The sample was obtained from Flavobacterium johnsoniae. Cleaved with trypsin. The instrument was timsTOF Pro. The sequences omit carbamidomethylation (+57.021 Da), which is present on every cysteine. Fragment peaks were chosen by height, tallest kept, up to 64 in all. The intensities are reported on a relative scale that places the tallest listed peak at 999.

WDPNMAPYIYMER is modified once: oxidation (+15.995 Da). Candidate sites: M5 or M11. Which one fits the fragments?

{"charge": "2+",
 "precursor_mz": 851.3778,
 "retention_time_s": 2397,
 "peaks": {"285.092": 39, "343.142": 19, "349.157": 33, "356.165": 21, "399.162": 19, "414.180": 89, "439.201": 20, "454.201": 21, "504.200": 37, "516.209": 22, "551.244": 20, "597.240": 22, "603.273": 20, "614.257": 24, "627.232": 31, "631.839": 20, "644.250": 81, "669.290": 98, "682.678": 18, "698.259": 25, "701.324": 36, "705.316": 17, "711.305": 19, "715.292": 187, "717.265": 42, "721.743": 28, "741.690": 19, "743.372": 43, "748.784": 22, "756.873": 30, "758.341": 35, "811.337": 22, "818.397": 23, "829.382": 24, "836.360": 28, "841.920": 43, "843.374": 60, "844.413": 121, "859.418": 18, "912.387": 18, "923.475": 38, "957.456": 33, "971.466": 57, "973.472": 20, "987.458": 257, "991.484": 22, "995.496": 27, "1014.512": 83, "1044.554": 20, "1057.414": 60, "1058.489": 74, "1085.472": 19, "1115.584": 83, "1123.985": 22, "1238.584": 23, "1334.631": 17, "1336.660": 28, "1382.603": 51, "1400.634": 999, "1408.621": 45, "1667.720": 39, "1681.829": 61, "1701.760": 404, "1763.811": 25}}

It is M11, and not M5, that fits b5 at 644.250, b6 at 715.292 and y7 at 987.458. WDPNMAPYIYM(ox)ER, modified at M11.

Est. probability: 99%
Labelled peaks: [(614.257, "y4"), (987.458, "y7"), (1058.489, "y8"), (1400.634, "y11"), (758.341, "y12(2+)"), (399.162, "b3"), (644.250, "b5"), (715.292, "b6"), (597.240, "y4-17"), (1382.603, "y11-18"), (627.232, "b5-17"), (698.259, "b6-17"), (343.142, "internal PNM"), (414.180, "internal PNMA")]